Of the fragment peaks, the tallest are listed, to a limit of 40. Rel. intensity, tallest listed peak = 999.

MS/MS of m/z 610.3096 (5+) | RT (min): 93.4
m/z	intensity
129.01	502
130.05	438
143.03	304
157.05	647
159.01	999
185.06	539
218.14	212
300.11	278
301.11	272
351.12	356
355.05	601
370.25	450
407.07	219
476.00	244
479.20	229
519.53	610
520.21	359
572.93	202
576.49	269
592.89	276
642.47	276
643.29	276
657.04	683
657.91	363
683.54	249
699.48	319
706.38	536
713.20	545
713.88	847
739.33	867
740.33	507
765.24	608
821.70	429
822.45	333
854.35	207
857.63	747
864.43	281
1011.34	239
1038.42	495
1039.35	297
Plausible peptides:
1. IGLAEELRHMFQVAWNNPSDPYKGFK - good, 90%
Chemical formula: C140H207N37O38S
Share of listed intensity explained: 40%
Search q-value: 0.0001
Neutral mass: 3046.512 Da
Residues whose order the peaks leave open: I1-A4, E5-Q12, V13-N17, P18-S19, G24-K26
Marked peaks:
129.01: y1-H2O
143.03: a2
159.01: W immonium
351.12: y3
355.05: b4
370.25: y6^2
479.20: y4
642.47: y5
713.20: b12^2
739.33: y6
740.33: y6 M+1
854.35: y7
864.43: b8-H2O
1038.42: y9
1039.35: y9 M+1

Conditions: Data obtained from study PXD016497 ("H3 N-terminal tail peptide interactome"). Sample organism: Xenopus laevis. Enzyme used for proteolysis: trypsin. Precursors were fragmented using HCD; instrument: Orbitrap Fusion. Low-resolution MS/MS; allow 0.5 m/z on fragment masses.